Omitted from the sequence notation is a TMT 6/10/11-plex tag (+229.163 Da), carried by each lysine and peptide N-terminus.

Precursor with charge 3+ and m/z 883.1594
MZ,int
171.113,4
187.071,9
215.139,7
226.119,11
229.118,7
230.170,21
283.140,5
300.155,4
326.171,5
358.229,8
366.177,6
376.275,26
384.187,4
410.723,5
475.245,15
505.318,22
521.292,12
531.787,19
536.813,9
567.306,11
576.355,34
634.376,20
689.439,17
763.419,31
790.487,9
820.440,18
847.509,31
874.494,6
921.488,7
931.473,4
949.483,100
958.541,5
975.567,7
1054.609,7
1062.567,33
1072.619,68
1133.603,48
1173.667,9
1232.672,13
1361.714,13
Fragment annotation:
mz,ion
171.113,internal AV
187.071,internal EG
215.139,internal LT
226.119,internal PQ
229.118,internal VE
230.170,intact tag
283.140,internal PQG
300.155,internal LEG
358.229,b1
376.275,y1
384.187,internal TPQG
505.318,y2
521.292,b2
536.813,y8 2+
576.355,y3
634.376,b3
689.439,y4
763.419,b4
790.487,y5
820.440,b5
847.509,y6
921.488,a6
931.473,b6-H2O
949.483,b6
958.541,y7-NH3
975.567,y7
1054.609,y8-H2O
1062.567,b7
1072.619,y8
1133.603,b8
1173.667,y9
1232.672,b9
1361.714,b10
Interpretation: QYLEGELAVELTPQGTLAEK
Probability correct: 99%
Monoisotopic mass: 2646.4522 Da; Mass error: +1.6 ppm

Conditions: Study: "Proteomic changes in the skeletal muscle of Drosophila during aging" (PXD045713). Sample: Drosophila melanogaster. The sample: run type: fraction series; strain: w1118; material: thorax (skeletal muscle), male; mixed conditions: age 1 week and 8 weeks; fraction: 13. Digestion enzyme: trypsin. The instrument in this experiment was Orbitrap Fusion; ions were fragmented by HCD.